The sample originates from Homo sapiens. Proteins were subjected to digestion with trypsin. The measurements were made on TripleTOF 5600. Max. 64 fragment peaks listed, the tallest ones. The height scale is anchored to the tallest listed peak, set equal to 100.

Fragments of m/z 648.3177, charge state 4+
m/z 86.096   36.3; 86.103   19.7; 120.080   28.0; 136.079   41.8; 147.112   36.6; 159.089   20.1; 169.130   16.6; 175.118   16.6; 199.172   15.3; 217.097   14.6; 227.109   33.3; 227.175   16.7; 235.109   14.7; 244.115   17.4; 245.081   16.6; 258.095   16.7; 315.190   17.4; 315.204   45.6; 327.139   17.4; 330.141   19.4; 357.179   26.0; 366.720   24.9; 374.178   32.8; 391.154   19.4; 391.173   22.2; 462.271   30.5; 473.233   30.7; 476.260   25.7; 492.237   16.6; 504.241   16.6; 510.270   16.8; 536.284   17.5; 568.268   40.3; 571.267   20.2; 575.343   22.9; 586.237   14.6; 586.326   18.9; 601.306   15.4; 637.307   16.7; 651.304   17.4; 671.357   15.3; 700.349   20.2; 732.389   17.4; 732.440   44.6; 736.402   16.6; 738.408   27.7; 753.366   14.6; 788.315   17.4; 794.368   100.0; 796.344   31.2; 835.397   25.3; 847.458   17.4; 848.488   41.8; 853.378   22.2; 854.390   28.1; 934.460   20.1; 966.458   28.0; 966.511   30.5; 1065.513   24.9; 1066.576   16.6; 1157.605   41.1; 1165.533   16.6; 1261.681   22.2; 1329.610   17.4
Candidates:
- (pyro)-QFASLEHGIVPVTSDC(cam)QYLFPAK, 90%
PTMs: cyclisation to pyroglutamate on the N-terminus and carbamidomethylation on C16
Calculated mass: 2589.2574 Da
Mass error: -6.0 ppm
Matched intensity: 31%
Backbone bonds with an ion: 12 of 22
Source protein: THO complex subunit 5 (THOC5, Q13769)
Residues: 492-514
Organism: Homo sapiens
Neutral mass: 2589.242 Da
Stretches of unproven order: Q1-A3, S4-H7, P11-V12, T13-S14, D15-Q17, P21-A22
Matched peaks: 86.096 imm(L/I) | 120.080 imm(F) | 136.079 imm(Y) | 147.112 y1 | 315.204 y3 | 330.141 b3 | 462.271 y4 | 571.267 y9^2 | 575.343 y5 | 738.408 y6 | 796.344 b7 | 853.378 b8 | 854.390 b16-17^2 | 966.458 b9 | 1065.513 b10 | 1261.681 b12 | 1329.610 y11